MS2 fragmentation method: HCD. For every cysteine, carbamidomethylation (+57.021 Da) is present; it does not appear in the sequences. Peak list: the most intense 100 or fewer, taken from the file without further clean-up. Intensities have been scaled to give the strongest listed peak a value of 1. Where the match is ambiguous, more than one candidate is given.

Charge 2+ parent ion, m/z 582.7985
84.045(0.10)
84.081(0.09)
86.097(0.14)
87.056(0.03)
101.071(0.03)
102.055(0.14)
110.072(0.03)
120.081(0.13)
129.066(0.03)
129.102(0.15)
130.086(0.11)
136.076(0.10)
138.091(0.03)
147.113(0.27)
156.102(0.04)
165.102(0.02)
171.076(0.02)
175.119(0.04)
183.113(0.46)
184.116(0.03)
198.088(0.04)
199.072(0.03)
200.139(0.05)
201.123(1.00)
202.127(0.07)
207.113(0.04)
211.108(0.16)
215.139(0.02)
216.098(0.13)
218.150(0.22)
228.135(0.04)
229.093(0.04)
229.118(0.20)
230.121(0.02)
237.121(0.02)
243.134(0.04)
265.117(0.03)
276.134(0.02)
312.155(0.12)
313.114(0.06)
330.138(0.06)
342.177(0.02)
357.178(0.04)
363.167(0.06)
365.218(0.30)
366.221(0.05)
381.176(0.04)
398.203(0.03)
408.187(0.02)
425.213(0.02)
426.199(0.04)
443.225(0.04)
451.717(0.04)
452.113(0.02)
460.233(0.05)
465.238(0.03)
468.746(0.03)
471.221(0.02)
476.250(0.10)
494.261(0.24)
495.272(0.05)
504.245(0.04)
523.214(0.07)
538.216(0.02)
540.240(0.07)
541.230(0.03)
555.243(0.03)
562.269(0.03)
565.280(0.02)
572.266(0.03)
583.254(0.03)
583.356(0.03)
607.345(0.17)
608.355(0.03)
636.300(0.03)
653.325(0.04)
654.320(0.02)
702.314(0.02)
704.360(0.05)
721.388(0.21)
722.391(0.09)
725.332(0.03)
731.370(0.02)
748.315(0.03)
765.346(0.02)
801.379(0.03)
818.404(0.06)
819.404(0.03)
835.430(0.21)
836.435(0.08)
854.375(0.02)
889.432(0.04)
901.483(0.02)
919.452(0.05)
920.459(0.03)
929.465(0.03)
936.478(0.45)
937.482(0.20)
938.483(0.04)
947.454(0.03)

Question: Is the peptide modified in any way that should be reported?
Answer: No modification to report.

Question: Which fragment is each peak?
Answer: [(147.113, "y1"), (218.150, "y2"), (365.218, "y3"), (494.261, "y4"), (607.345, "y5"), (721.388, "y6"), (835.430, "y7"), (936.478, "y8"), (468.746, "y8++"), (229.118, "b2"), (947.454, "b8"), (129.102, "y1-H2O"), (130.086, "y1-NH3"), (200.139, "y2-H2O"), (476.250, "y4-H2O"), (704.360, "y6-NH3"), (818.404, "y7-NH3"), (919.452, "y8-NH3"), (460.233, "y8-NH3++"), (211.108, "b2-H2O"), (312.155, "b3-H2O"), (426.199, "b4-H2O"), (540.240, "b5-H2O"), (541.230, "b5-NH3"), (653.325, "b6-H2O"), (102.055, "a1"), (201.123, "a2"), (198.088, "internal TN-H2O"), (215.139, "internal LE-CO"), (216.098, "internal TN"), (228.135, "internal NL"), (229.093, "internal NN"), (243.134, "internal LE"), (330.138, "internal TNN"), (342.177, "internal NNL"), (357.178, "internal NLE"), (443.225, "internal TNNL"), (471.221, "internal NNLE"), (504.245, "internal NLEF"), (84.045, "imm E-H2O"), (84.081, "imm K-NH3"), (86.097, "imm L/I"), (87.056, "imm N"), (120.081, "imm F"), (202.127, "a2 iso1"), (230.121, "b2 iso1"), (366.221, "y3 iso1"), (722.391, "y6 iso1"), (819.404, "y7-NH3 iso1"), (836.435, "y7 iso1"), (920.459, "y8-NH3 iso1"), (937.482, "y8 iso1"), (938.483, "y8 iso2")]

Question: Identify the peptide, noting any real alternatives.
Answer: EVTNNLEFAK (99%)